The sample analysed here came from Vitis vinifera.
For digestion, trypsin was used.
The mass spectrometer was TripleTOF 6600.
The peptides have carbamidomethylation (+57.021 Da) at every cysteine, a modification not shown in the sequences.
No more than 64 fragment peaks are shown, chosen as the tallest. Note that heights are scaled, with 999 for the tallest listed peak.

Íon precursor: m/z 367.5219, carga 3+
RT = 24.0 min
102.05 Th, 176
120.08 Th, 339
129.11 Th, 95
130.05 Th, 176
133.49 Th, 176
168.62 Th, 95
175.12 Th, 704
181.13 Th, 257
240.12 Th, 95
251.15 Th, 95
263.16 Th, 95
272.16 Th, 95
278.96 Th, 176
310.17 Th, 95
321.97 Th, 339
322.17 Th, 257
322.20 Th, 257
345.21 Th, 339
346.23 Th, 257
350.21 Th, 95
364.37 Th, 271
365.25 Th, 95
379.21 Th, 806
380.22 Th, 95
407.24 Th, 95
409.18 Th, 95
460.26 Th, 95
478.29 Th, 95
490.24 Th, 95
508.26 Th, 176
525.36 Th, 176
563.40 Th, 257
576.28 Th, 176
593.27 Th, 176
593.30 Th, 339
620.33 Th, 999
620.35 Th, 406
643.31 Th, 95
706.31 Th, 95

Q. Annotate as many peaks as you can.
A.
ion	m/z
y1 +R	175.12
y2 +F	322.20
y3 +G	379.21
y4 +E	508.26
b2 +HL	251.15
b4 +IN	478.29
b5 +D	593.30
y4-H2O	490.24
b3-H2O	346.23
b4-H2O	460.26
b5-NH3	576.28
imm F	120.08

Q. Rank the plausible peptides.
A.
#1 HLINDEGFR: 0.99

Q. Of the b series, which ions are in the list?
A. b2, b4 and b5.

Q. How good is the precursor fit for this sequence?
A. The theoretical m/z is 367.5210, which gives an error of +2.6 ppm.